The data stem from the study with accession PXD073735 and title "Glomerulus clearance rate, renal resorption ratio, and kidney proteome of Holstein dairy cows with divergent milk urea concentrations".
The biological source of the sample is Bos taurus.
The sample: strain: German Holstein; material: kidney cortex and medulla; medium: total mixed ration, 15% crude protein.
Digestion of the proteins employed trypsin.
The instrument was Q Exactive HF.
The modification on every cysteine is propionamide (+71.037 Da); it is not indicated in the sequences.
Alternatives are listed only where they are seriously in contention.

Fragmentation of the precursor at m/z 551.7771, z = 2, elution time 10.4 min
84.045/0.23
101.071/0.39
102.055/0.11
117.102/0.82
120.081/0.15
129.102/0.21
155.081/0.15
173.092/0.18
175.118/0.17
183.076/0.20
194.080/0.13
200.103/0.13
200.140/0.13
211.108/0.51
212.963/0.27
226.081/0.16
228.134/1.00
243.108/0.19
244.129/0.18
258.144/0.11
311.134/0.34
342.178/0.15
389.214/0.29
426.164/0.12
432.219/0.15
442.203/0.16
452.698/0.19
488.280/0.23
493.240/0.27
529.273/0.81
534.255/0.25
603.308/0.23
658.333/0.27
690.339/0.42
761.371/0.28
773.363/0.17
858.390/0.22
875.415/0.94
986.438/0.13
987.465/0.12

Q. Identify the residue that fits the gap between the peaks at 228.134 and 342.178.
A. Observed difference: 114.044. Matching residue: asparagine (N). Residue mass: 114.043.

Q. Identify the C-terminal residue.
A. The residue is lysine (K).

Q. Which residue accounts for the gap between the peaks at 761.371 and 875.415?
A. It works out to 114.044, which fits asparagine (N) (residue mass 114.043).

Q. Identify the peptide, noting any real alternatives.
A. VQNASDVNQK, confident, 99%

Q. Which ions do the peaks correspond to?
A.
y3: 389.21
y4: 488.28
y5: 603.31
y6: 690.34
y7: 761.37
y8: 875.42
b2: 228.13
b3: 342.18
y1-H2O: 129.10
y2-NH3: 258.14
y8-NH3: 858.39
y9-H2O^2+: 493.24
b2-NH3: 211.11
a2: 200.14
internal QN: 243.11
immonium Q-NH3: 84.05
immonium Q: 101.07

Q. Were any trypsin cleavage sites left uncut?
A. Missed sites: 0.

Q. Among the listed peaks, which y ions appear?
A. y3, y4, y5, y6, y7 and y8.

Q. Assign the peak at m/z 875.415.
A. The peak at m/z 875.415 comes from y8, that is, the last 8 residues (NASDVNQK), charge 1+.